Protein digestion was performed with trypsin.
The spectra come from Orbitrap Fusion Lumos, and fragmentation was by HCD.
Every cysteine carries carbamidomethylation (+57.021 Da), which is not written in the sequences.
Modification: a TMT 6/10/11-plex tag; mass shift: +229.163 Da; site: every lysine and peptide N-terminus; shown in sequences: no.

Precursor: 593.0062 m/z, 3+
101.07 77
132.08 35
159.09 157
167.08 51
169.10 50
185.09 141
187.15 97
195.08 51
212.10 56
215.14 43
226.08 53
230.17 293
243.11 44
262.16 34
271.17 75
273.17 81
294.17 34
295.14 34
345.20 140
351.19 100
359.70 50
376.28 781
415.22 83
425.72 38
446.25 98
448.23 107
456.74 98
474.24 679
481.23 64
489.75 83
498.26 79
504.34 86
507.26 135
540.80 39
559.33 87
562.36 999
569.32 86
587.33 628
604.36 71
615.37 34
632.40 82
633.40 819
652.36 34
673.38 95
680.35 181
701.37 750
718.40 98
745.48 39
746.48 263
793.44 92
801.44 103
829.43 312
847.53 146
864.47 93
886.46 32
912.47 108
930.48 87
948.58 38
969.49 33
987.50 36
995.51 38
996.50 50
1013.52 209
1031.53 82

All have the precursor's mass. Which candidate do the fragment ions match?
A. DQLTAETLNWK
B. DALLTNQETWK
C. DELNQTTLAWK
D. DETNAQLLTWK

Pick C, DELNQTTLAWK.

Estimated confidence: 0.99
Identified fragments: 101.07 Imm-Q, 159.09 Imm-W, 187.15 int. TL-CO, 215.14 int. TL, 230.17 whole tag, 243.11 int. NQ, 273.17 y2-NH3^2, 345.20 b1, 376.28 y1, 446.25 a2, 474.24 b2, 559.33 a3, 562.36 y2, 569.32 b3-H2O, 587.33 b3, 633.40 y3, 673.38 a4, 701.37 b4, 746.48 y4, 801.44 a5, 829.43 b5, 847.53 y5, 912.47 b6-H2O, 930.48 b6, 948.58 y6, 1013.52 b7-H2O, 1031.53 b7